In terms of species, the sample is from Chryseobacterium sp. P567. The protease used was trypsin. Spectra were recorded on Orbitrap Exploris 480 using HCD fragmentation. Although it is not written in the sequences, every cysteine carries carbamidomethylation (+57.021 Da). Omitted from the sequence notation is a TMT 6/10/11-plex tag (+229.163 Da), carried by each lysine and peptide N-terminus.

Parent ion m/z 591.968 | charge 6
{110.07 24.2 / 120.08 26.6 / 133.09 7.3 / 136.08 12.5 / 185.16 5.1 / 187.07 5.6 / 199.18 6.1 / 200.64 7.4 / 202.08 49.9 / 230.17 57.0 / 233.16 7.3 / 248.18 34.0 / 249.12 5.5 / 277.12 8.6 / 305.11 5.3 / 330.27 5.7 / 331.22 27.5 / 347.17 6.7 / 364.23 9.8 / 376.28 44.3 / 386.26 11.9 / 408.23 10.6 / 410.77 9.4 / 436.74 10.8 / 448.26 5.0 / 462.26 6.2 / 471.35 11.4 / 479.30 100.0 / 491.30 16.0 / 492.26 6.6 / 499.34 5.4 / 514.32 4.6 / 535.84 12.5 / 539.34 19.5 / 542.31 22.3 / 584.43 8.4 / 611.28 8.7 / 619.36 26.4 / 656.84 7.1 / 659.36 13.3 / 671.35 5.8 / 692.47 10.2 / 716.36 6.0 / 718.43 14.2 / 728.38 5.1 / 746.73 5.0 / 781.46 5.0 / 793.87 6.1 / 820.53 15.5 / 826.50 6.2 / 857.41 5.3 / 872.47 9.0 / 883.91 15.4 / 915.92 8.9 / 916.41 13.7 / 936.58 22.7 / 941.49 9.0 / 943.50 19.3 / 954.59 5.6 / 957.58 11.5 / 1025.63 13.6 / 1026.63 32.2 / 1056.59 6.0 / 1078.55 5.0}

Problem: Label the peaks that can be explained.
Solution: {"y1": 376.28, "y2": 539.34, "y4": 781.46, "y5": 941.49, "y6": 1078.55, "y8^2+": 656.84, "y10^2+": 793.87, "y12^2+": 915.92, "b1": 331.22, "b3": 542.31, "b4": 671.35, "b5": 728.38, "b6": 857.41, "y12-CH4SO^2+": 883.91, "a3": 514.32, "internal-LLK": 584.43, "immonium H": 110.07, "immonium F": 120.08, "immonium Y": 136.08, "cleaved tag": 230.17, "y12^2+ isotope": 916.41}

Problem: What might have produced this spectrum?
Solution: TPNEGEEFLLKPM[Oxidation]NCPHHCEIYK
Confidence in the match: confident
Not ruled out: none close
Further peaks fit a co-eluting peptide: TDVNVGGALVQDK (3+, m/z 592.01): y2 491.30, y3 619.36, b4 659.36, y4 718.43, b7 872.47, b8 943.50, b9 1056.59